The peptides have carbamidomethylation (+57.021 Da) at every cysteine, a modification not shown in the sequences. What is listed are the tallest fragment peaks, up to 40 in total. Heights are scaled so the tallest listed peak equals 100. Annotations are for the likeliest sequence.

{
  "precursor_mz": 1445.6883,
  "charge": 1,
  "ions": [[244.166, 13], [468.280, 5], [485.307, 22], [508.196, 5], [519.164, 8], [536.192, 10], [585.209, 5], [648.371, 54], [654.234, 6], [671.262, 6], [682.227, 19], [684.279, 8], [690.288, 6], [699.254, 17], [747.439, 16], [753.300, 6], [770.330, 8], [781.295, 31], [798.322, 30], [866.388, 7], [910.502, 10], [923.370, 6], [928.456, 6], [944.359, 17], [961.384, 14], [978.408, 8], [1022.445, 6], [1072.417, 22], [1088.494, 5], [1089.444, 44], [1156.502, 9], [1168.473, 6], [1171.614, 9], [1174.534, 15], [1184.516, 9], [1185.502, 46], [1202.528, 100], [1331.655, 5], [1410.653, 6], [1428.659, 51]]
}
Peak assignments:
m/z 244.166: y2
m/z 485.307: y4
m/z 648.371: y5
m/z 747.439: y6
m/z 910.502: y7
m/z 1171.614: y10
m/z 1331.655: y11
m/z 536.192: b5
m/z 699.254: b6
m/z 798.322: b7
m/z 961.384: b8
m/z 1089.444: b9
m/z 1202.528: b10
m/z 682.227: b6-NH3
m/z 781.295: b7-NH3
m/z 944.359: b8-NH3
m/z 1072.417: b9-NH3
m/z 1184.516: b10-H2O
m/z 1185.502: b10-NH3
m/z 508.196: a5
m/z 671.262: a6
m/z 770.330: a7
m/z 1174.534: a10
m/z 1428.659: precursor-NH3
Peptide matches:
#1 NCGGFYVYQLPK | 0.99
Precursor mass error: +0.1 ppm
Cleavages seen: 8 of 11
Measured neutral mass: 1444.681 Da
Order taken from the database: G3-F5, P11-K12

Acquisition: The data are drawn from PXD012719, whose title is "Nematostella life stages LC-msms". Species of origin: Nematostella vectensis. Proteins were cut into peptides with trypsin. MS instrument: Q Exactive. Fragment m/z values are singly charged equivalents where a charge could be assigned, and as recorded otherwise.